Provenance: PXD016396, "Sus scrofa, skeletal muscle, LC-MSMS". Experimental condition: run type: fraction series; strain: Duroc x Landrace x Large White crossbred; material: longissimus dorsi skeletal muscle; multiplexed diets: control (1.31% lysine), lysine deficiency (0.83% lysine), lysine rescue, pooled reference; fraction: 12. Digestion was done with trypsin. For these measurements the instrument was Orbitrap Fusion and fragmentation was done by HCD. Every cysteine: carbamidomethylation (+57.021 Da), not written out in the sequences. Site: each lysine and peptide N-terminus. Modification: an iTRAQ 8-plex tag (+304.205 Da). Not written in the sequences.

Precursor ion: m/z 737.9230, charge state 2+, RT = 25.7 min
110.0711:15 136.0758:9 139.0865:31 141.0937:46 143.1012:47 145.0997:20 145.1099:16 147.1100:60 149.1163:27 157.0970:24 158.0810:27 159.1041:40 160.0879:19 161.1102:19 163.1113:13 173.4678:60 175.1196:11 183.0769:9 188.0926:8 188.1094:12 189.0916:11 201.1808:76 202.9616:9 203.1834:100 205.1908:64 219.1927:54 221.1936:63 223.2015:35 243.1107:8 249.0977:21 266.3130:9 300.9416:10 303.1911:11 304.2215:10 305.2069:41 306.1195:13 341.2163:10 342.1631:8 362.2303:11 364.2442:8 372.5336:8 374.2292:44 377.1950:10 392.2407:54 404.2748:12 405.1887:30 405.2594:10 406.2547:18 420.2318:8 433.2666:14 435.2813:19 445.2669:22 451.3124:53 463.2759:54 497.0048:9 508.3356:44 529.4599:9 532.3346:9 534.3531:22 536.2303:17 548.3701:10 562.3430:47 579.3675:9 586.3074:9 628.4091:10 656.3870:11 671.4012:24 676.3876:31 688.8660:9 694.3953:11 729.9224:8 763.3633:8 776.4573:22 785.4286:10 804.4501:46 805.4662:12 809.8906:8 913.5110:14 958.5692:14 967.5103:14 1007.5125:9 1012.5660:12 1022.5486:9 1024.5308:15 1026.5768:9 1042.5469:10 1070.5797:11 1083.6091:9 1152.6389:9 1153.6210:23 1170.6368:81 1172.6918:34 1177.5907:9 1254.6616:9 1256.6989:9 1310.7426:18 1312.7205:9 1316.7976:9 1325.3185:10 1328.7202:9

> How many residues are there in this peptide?
8 residues long.

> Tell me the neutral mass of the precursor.
1473.831 Da. Working: subtract the proton mass 1.00728 from the m/z, then multiply by 2.

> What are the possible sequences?
SAVNQYGK [99%]

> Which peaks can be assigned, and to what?
- immonium Y, 136.0758
- a1, 364.2442
- b1, 392.2407
- a2, 435.2813
- b2-H2O, 445.2669
- y1, 451.3124
- b2, 463.2759
- y2, 508.3356
- a3, 534.3531
- b3, 562.3430
- y3, 671.4012
- b4, 676.3876
- b5, 804.4501
- y5, 913.5110
- b6, 967.5103
- b7-NH3, 1007.5125
- y6, 1012.5660
- b7, 1024.5308
- y7, 1083.6091

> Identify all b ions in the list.
b1, b2, b3, b4, b5, b6 and b7.

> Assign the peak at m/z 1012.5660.
The annotation at m/z 1012.5660 is y6, which stands for the last 6 residues (VNQYGK), charge 1+.

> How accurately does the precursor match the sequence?
We calculate m/z 737.9273, so the error is -5.9 ppm.

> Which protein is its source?
Titin (A0A480SN35), residues 15322 to 15329; number of other genes with the same peptide: 19.